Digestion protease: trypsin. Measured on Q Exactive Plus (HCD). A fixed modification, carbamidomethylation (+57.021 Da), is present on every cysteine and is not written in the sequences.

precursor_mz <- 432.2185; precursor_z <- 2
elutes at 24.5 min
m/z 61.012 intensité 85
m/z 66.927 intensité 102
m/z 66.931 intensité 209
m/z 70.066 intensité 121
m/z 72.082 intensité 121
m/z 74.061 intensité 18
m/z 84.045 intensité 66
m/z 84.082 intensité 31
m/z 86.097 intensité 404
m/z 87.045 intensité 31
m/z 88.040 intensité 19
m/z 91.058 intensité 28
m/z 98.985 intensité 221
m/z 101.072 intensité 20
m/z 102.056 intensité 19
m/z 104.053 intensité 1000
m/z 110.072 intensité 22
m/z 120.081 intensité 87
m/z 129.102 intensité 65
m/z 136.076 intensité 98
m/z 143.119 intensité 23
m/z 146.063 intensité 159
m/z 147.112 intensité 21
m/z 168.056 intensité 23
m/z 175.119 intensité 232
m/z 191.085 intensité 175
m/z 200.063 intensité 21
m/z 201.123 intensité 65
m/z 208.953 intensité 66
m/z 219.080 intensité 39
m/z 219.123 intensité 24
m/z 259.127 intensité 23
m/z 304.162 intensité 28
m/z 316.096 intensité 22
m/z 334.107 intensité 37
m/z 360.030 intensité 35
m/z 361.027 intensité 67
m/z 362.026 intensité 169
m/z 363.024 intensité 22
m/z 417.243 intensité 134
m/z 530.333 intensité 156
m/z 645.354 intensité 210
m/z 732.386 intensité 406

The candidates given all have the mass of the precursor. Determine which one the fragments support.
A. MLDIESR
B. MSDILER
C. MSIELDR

B
Matched b and y ions by option: 2 for A, 8 for B and 4 for C.

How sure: 99%
Peak identities:
ion	m/z
Imm-M	104.053
y6	732.386
Imm-L/I	86.097
y1	175.119
y5	645.354
a2	191.085
y4	530.333
y3	417.243
Imm-E-18	84.045
b2	219.080
b3	334.107
y2	304.162
b3-18	316.096
Imm-E	102.056
Imm-D	88.040